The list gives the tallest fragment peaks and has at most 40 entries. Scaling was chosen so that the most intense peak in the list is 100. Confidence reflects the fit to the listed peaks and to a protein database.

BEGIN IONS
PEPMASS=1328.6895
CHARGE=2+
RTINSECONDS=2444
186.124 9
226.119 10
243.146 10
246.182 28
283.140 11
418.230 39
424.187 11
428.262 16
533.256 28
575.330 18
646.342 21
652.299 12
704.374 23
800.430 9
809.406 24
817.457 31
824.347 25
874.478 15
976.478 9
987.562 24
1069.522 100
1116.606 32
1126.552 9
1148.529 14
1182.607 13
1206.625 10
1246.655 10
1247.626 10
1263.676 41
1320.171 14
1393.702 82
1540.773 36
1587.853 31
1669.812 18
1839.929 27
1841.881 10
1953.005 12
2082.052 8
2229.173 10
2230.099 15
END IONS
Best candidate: NKK[+57.0215]FELGLEFPNLPYYIDGDVK, 40% / [+57.0215]-NKKFELGLEFPNLPYYIDGDVK, 30% / something else, 30%
Observed mass: 2655.364 Da
Labelled peaks for the leading candidate:
m/z 226.119: b2-NH3
m/z 243.146: b2
m/z 246.182: y2
m/z 418.230: y4
m/z 424.187: internal PYY
m/z 428.262: b3
m/z 533.256: y5
m/z 575.330: b4
m/z 646.342: y6
m/z 652.299: internal PYYID
m/z 704.374: b5
m/z 800.430: b6-NH3
m/z 809.406: y7
m/z 817.457: b6
m/z 874.478: b7
m/z 987.562: b8
m/z 1069.522: y9
m/z 1116.606: b9
m/z 1182.607: y10
m/z 1246.655: b10-NH3
m/z 1263.676: b10
m/z 1320.171: p-NH3++
m/z 1393.702: y12
m/z 1540.773: y13
m/z 1587.853: b13
m/z 1669.812: y14
m/z 1839.929: y16
m/z 1953.005: y17
m/z 2082.052: y18

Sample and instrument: Species sampled: Homo sapiens. Sample conditions: material: cell lysate GST pull-down; extract: GST affinity purification, tryptic peptides. Protease: trypsin. Tandem mass spectra were obtained on Q Exactive by means of HCD fragmentation.